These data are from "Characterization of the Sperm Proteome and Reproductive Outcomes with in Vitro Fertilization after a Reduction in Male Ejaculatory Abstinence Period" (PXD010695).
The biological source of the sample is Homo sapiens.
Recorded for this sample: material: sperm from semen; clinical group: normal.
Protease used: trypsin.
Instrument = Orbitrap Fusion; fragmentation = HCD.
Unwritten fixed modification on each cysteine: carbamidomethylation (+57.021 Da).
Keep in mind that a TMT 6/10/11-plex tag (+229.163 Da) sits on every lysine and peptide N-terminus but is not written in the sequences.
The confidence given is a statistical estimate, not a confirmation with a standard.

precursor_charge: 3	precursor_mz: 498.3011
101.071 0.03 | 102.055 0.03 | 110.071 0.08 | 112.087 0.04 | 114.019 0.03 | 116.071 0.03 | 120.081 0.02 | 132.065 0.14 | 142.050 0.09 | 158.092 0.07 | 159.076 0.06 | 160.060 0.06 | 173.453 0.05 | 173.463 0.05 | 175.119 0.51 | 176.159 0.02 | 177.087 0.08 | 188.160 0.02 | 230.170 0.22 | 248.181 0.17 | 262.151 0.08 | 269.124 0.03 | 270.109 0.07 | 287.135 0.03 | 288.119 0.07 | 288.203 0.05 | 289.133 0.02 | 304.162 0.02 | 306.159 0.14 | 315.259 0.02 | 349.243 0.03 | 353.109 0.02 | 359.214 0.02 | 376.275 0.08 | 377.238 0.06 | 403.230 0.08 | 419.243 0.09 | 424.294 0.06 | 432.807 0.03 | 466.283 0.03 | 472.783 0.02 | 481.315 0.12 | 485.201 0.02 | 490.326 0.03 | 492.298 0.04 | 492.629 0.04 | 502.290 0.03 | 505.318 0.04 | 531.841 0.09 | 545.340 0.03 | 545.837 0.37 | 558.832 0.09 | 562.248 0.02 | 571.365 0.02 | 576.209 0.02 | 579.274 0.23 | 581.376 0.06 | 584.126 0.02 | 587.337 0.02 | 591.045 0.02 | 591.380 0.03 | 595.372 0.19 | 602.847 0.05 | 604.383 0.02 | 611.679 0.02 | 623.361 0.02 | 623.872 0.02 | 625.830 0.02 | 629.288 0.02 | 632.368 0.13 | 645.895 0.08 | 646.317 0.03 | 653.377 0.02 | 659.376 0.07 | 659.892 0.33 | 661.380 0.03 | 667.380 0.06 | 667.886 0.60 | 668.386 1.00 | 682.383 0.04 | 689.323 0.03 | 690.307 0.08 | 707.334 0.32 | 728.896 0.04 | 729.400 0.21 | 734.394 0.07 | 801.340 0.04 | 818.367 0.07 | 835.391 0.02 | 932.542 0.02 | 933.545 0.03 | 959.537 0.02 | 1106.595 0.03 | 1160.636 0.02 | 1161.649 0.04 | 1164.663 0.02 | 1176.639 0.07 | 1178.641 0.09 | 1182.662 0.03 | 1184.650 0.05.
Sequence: FLKNEVER
Assignment confidence: almost certain, 99%
Other possibilities: n/a
Mods: only the fixed ones | Molecular formula: C62[13C]8H115N15[15N]2O18 | Calculated monoisotopic mass: 1491.8815 Da | Matched intensity: 30% | Cleavages seen: 7 of 7 | From protein: Coiled-coil domain-containing protein 6 (CCDC6, Q16204) | Protein positions: 264-271 | Organism: Homo sapiens
What each peak is: 175.119 is y1, 545.837 is b5++, 659.892 is b7++, 230.170 is intact tag, 595.372 is b6++, 481.315 is b4++, 558.832 is y7++, 403.230 is y3, 158.092 is y1-NH3, 424.294 is b3++, 377.238 is b1, 112.087 is imm. R-NH3, 492.629 is precursor-NH3+++, 492.298 is precursor-H2O+++, 502.290 is y6++, 646.317 is y5, 287.135 is y2-NH3, 102.055 is imm. E, 490.326 is b2, 349.243 is a1, 629.288 is y5-NH3, 120.081 is imm. F, 304.162 is y2